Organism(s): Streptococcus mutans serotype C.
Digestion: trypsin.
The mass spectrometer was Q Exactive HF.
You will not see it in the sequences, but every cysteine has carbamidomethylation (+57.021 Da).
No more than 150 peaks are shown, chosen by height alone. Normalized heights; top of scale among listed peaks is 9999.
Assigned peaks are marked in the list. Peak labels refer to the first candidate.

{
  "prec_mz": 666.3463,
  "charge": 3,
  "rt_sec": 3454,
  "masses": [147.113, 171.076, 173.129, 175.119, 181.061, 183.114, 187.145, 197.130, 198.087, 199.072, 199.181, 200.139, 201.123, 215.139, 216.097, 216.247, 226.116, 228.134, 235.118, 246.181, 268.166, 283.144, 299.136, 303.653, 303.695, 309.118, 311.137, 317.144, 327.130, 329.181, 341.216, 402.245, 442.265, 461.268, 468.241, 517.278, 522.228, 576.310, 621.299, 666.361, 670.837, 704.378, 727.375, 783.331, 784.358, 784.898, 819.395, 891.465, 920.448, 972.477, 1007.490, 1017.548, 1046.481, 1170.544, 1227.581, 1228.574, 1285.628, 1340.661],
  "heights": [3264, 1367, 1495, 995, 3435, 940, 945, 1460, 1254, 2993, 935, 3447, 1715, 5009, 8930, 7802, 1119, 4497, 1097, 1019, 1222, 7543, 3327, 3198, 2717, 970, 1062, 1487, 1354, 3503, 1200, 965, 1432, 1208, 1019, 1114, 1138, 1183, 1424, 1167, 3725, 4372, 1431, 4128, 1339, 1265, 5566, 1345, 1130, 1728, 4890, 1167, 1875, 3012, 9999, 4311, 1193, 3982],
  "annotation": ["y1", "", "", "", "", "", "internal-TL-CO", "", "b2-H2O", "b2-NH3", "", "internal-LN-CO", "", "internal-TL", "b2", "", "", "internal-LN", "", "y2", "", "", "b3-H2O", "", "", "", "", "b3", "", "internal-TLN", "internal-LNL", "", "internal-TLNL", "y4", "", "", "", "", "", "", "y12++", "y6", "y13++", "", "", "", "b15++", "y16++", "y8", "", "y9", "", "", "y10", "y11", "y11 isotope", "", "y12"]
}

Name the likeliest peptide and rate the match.
SQTLNLLGYSTDKDTNVK
How sure: very strong, 99%